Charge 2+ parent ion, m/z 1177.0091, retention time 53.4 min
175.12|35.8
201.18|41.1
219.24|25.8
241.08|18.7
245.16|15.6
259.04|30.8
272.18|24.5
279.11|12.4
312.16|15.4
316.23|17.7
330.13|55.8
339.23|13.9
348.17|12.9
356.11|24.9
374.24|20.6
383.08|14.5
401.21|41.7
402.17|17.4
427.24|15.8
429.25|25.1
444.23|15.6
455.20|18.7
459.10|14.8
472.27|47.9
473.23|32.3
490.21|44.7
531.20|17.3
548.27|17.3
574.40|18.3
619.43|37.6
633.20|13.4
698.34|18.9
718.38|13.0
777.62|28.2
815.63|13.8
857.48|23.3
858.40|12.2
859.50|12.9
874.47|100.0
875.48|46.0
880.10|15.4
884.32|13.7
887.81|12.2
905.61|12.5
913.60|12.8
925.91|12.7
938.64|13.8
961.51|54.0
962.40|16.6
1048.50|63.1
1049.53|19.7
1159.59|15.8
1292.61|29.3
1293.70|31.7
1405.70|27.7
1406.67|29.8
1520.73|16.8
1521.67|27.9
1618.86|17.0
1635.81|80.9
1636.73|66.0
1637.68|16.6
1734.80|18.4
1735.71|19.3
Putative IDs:
#1 EGESSVENETKLEDQMQEDR 85%
PTMs: none
Formula: C92H149N27O43S
Cleavages seen: 6 of 19
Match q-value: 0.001
From protein: Caveolae-associated protein 2 (Cavin2, Q63918)
Protein positions: 304-323
Measured neutral mass: 2352.004 Da
Assignments: 175.12 is y1, 272.18 is y2-H2O, 316.23 is b3, 401.21 is y3-H2O, 472.27 is b5-H2O, 490.21 is b5, 718.38 is b7, 961.51 is b9, 962.40 is b9 iso1, 1521.67 is y12, 1635.81 is y13, 1636.73 is y13 iso1

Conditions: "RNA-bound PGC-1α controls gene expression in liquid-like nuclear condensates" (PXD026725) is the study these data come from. Origin (species): Mus musculus. Protein digestion was performed with trypsin. Fragment tolerance: 0.5 m/z.